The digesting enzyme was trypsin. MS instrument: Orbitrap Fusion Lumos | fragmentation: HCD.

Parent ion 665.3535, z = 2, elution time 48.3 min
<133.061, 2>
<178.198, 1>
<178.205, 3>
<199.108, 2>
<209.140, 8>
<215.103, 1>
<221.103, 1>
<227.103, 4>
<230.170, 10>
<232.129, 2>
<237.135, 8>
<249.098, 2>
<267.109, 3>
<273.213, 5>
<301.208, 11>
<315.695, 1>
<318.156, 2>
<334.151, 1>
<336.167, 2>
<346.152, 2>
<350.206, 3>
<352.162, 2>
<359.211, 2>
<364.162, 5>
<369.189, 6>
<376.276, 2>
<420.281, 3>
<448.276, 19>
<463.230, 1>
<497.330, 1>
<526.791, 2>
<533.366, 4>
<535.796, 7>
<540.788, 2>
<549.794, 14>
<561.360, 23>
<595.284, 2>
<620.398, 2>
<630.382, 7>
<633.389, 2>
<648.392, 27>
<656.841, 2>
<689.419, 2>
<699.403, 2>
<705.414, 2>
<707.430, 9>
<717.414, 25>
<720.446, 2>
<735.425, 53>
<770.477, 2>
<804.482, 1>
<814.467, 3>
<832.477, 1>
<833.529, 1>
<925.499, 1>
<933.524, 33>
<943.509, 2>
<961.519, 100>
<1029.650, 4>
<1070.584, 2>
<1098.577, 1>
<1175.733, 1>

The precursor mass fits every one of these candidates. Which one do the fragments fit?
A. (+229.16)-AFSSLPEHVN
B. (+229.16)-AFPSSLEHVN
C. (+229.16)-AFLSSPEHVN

Final answer: C, (+229.16)-AFLSSPEHVN. Match counts for b and y ions: 11 for A, 9 for B and 13 for C.

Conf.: 99%
Explained peaks:
133.061 y1
199.108 internal-PE-CO
209.140 internal-HV-CO
215.103 y2-NH3
227.103 internal-PE
230.170 cleaved tag
232.129 y2
237.135 internal-HV
249.098 internal-EH-H2O
267.109 internal-EH
273.213 a1
301.208 b1
346.152 internal-PEH-H2O
352.162 y3-NH3
364.162 internal-PEH
369.189 y3
420.281 a2
448.276 b2
463.230 internal-PEHV
533.366 a3
540.788 b8-H2O^2
549.794 b8^2
561.360 b3
595.284 y5
620.398 a4
630.382 b4-H2O
648.392 b4
656.841 p-NH3^2
707.430 a5
717.414 b5-H2O
735.425 b5
804.482 a6
814.467 b6-H2O
832.477 b6
933.524 a7
943.509 b7-H2O
961.519 b7
1070.584 a8
1098.577 b8